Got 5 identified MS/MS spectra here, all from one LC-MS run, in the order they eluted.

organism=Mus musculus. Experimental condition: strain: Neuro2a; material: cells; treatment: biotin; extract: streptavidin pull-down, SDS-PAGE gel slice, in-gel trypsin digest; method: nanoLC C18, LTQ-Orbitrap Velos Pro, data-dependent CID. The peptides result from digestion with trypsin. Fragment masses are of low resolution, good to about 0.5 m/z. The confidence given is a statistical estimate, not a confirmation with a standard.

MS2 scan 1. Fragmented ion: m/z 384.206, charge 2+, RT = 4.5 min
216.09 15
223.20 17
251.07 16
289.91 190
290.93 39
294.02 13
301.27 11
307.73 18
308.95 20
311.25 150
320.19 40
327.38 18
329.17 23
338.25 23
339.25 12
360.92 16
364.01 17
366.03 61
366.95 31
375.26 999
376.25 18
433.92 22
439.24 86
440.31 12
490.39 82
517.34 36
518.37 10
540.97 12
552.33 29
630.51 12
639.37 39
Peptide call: AGSITYR
Confidence: 95%
Intensity explained: 65% | From protein: Dystrophia myotonica WD repeat-containing protein (Dmwd, Q08274) | Location: 416-422
Assigned peaks: 375.26 [prec-H2O 2+] | 311.25 [b4-H2O or y5-H2O 2+] | 439.24 [y3] | 639.37 [y5] | 552.33 [y4] | 338.25 [y2] | 329.17 [b4] | 440.31 [y3 isotope]

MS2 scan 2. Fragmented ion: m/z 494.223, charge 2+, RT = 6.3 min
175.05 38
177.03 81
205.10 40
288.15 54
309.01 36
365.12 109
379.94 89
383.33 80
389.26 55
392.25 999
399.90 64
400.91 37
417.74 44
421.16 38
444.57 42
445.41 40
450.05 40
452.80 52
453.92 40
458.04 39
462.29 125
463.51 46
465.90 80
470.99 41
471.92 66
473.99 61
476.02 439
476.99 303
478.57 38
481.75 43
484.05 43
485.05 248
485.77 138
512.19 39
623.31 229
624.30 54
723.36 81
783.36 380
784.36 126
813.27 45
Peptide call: GFC(cam)M(ox)STLR
Confidence: 99%
Intensity explained: 56% | From protein: WD repeat-containing protein 48 (Wdr48, Q8BH57) | Location: 107-114
Assigned peaks: 392.25 [y6 2+] | 783.36 [y6] | 485.05 [prec-H2O 2+] | 623.31 [y5] | 784.36 [y6 isotope] | 365.12 [b3] | 177.03 [a2] | 465.90 [y7 2+] | 389.26 [y3] | 288.15 [y2] | 624.30 [y5 isotope] | 813.27 [b7] | 205.10 [b2] | 512.19 [b4] | 175.05 [y1]

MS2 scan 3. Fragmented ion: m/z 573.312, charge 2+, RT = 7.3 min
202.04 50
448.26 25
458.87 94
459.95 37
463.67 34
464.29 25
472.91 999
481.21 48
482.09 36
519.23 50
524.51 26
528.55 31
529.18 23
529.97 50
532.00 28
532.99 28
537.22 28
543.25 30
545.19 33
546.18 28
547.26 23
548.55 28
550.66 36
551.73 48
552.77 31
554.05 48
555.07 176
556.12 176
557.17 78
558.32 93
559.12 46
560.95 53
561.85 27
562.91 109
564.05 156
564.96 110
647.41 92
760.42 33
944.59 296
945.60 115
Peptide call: SNPSIQATLSK
Confidence: 99%
Intensity explained: 55% | From protein: CREB-regulated transcription coactivator 3 (Crtc3, Q91X84) | Location: 329-339
Assigned peaks: 472.91 [y9 2+] | 944.59 [y9] | 564.05 [prec-H2O 2+] | 945.60 [y9 isotope] | 647.41 [y6] | 519.23 [y5] | 202.04 [b2] | 529.97 [y10 2+] | 481.21 [b5-H2O] | 760.42 [y7] | 448.26 [y4]

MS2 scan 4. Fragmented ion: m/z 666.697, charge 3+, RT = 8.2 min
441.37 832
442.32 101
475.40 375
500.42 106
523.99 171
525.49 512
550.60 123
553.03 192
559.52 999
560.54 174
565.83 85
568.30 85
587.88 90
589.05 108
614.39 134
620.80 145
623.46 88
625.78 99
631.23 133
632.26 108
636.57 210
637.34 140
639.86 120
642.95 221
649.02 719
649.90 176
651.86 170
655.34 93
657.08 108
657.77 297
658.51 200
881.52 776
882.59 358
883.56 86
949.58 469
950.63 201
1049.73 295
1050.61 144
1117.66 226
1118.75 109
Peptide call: HQKIIEEAPAPGINPEVR
Confidence: 99%
Intensity explained: 62% | From protein: Methylcrotonoyl-CoA carboxylase subunit alpha, mitochondrial (Mccc1, Q99MR8) | Location: 278-295
Assigned peaks: 559.52 [b10 2+] | 441.37 [y8 2+] | 881.52 [y8] | 525.49 [y10 2+] | 949.58 [b8] | 475.40 [b8 2+] | 882.59 [y8 isotope] | 1049.73 [y10] | 1117.66 [b10] | 636.57 [b12 2+] | 950.63 [b8 isotope] | 523.99 [b9 2+] | 1050.61 [y10 isotope] | 614.39 [y5] | 550.60 [b10-H2O 2+] | 1118.75 [b10 isotope] | 500.42 [y4]

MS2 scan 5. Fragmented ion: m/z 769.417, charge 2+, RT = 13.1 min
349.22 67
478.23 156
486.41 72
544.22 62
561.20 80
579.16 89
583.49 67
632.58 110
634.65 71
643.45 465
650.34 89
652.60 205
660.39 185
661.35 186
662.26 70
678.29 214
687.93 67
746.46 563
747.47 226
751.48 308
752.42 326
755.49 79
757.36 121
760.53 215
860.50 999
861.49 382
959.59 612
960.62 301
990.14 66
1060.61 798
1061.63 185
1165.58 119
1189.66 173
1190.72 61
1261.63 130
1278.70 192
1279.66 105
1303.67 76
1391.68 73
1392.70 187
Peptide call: YANETVNPYLIIK
Confidence: 99%
Intensity explained: 84% | From protein: Calpain-6 (Capn6, O35646) | Location: 532-544
Assigned peaks: 860.50 [y7] | 1060.61 [y9] | 959.59 [y8] | 746.46 [y6] | 643.45 [y11-H2O 2+] | 861.49 [y7 isotope] | 960.62 [y8 isotope] | 747.47 [y6 isotope] | 760.53 [prec-H2O 2+] | 678.29 [b6] | 652.60 [y11 2+] | 1278.70 [b11] | 661.35 [b6-NH3] | 660.39 [b6-H2O] | 1061.63 [y9 isotope] | 1189.66 [y10] | 478.23 [b4] | 1261.63 [b11-NH3] | 1165.58 [b10] | 1279.66 [b11 isotope] | 650.34 [a6] | 579.16 [b5] | 561.20 [b5-H2O] | 1303.67 [y11] | 1391.68 [b12] | 486.41 [y4] | 662.26 [b6-NH3 isotope] | 687.93 [y12 2+] | 349.22 [b3] | 1190.72 [y10 isotope]